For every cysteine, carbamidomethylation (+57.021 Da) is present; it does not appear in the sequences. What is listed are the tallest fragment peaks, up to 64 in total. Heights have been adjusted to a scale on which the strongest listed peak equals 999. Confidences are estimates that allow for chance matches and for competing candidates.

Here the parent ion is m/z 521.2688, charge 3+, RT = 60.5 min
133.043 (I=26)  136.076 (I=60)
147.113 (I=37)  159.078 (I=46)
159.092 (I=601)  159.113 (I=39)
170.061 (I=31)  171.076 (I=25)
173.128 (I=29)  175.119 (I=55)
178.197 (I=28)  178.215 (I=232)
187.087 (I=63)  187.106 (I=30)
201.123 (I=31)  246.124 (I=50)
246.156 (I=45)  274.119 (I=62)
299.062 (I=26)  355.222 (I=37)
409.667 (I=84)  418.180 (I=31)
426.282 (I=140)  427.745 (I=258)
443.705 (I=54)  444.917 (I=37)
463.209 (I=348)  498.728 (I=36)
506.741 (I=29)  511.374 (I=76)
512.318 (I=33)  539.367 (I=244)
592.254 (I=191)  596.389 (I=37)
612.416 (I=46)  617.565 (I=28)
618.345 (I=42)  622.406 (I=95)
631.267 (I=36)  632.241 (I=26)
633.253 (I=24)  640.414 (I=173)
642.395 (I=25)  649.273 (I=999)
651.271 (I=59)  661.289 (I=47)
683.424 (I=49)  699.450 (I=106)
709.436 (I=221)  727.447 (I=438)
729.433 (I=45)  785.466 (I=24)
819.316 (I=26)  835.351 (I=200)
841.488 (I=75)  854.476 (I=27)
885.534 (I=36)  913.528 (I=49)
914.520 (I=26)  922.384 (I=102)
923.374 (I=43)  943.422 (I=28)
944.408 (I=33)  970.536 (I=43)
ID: RLVGITSWGEGCAR
Probability: 99%
Elemental formula: C66H108N22O20S
Termini: one end was not made by the enzyme
Residues whose order the peaks leave open: R1-G4, G11-C12
Interpreted peaks: y6 (649.273), immonium W (159.092), b7 (727.447), y4 (463.209), b5 (539.367), b7-H2O (709.436), y7 (835.351), y5 (592.254), b6 (640.414), b4 (426.282), a7 (699.450), y8 (922.384), b6-H2O (622.406), y7-NH3²⁺ (409.667), a5 (511.374), internal SW (274.119), y1 (175.119), internal SW-CO (246.124), b8 (913.528), a6 (612.416), y2 (246.156), b7-H2O²⁺ (355.222), a8 (885.534), y6-H2O (631.267), y7²⁺ (418.180), immonium C(cam) (133.043), y6-NH3 (632.241)

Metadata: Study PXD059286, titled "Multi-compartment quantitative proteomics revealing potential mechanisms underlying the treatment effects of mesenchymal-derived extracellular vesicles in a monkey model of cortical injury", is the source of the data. Sample from Macaca mulatta. Conditions of this sample: material: depleted plasma; health: cortical injury of primary motor cortex; time: 14 days after injury (before second infusion). Proteins were subjected to digestion with trypsin. How were the spectra acquired? On Orbitrap Fusion Lumos, using HCD.